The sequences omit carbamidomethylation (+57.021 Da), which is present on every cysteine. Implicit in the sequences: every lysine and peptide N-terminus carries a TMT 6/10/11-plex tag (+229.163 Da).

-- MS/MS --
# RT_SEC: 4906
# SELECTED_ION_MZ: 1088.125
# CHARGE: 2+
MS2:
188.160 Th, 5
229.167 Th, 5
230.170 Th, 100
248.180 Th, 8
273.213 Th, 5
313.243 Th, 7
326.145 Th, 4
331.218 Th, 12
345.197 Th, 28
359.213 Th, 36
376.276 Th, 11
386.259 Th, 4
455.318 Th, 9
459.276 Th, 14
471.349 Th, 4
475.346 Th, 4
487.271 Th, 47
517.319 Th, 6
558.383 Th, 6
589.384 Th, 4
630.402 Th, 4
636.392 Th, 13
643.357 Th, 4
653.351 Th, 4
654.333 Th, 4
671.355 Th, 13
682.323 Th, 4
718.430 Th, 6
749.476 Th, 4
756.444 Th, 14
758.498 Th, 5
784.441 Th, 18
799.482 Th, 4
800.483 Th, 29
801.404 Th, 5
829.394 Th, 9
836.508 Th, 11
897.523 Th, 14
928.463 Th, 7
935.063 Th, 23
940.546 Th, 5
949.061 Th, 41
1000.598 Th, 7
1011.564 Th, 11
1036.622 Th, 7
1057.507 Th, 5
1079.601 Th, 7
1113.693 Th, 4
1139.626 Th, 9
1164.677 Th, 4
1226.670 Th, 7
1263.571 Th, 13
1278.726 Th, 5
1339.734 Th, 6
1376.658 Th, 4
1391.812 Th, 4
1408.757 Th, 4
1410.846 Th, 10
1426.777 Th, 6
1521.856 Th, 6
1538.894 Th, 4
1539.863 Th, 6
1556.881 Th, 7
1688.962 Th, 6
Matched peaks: [(636.392, "y3 +KPY"), (749.476, "y4 +L"), (836.508, "y5 +S"), (1036.622, "y7 +SL"), (1164.677, "y8 +Q"), (1278.726, "y9 +N"), (1391.812, "y10 +L"), (359.213, "b1 +E"), (487.271, "b2 +Q"), (671.355, "b4 +PS"), (784.441, "b5 +L"), (897.523, "b6 +L"), (1011.564, "b7 +N"), (1139.626, "b8 +Q"), (1339.734, "b10 +SL"), (1426.777, "b11 +S"), (1539.863, "b12 +L"), (949.061, "b13(2+) +K"), (653.351, "b4-18"), (654.333, "b4-17"), (1408.757, "b11-18"), (1521.856, "b12-18"), (940.546, "b13-17(2+)"), (331.218, "a1"), (459.276, "a2"), (643.357, "a4"), (756.444, "a5"), (1079.601, "prec-17(2+)"), (455.318, "internal KP"), (471.349, "internal LK"), (558.383, "internal SLK"), (230.170, "tag ion")]
Candidate sequences:
#1 EQPSLLNQSLSLKPY | 50%
#2 EQPSILNQSLSLKPY | 50%

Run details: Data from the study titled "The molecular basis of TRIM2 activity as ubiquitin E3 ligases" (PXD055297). Species in the dataset: Homo sapiens and Mus musculus. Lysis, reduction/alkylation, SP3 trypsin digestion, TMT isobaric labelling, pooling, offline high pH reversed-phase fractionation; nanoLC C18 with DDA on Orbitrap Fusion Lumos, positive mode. Proteolytic enzyme: trypsin. The experiment used HCD for fragmentation.